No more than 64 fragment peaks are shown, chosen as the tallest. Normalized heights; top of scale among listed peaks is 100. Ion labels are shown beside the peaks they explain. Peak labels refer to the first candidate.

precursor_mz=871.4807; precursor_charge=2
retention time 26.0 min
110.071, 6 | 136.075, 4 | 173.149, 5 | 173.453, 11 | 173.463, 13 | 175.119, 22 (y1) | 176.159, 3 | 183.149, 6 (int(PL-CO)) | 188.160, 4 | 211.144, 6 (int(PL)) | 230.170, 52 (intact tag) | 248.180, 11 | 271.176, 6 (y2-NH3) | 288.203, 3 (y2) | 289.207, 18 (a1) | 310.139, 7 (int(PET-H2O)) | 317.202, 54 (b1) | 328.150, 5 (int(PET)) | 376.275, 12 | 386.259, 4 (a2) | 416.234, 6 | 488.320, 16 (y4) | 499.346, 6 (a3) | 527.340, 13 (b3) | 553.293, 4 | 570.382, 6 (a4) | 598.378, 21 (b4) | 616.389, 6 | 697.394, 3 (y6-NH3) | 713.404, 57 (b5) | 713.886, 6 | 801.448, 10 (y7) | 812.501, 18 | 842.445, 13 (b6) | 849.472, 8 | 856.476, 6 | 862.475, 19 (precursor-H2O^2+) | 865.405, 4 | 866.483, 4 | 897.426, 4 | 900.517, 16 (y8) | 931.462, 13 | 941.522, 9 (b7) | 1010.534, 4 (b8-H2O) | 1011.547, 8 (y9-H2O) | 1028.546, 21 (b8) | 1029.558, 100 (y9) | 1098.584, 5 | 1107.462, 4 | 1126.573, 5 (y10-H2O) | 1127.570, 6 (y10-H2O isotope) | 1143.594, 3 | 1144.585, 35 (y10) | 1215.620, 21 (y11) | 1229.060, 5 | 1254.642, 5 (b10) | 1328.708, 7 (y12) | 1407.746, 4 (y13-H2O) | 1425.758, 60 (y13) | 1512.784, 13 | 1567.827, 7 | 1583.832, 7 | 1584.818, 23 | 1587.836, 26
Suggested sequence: [TMT6plex]-SPLAN[Deamidated]EVSPETVLR, high, 99%
Mods: a TMT 6/10/11-plex tag on the N-terminus and deamidation on N5
Monoisotopic mass: 1740.9461 Da
Error: +0.4 ppm
Matched intensity: 73%
Cleavages seen: 11 of 13
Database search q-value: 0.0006
Protein match: Interferon-inducible GTPase 5 (IRGC, Q6NXR0)
Location: 332-345
Residues whose order the peaks leave open: P9-E10, T11-V12

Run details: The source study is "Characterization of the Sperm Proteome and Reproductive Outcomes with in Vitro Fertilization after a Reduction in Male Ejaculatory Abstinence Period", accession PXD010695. This one is from Homo sapiens. Conditions of this sample: material: sperm from semen; clinical group: normal. The proteins were cleaved with trypsin. The instrument was Orbitrap Fusion, and the fragmentation method was HCD.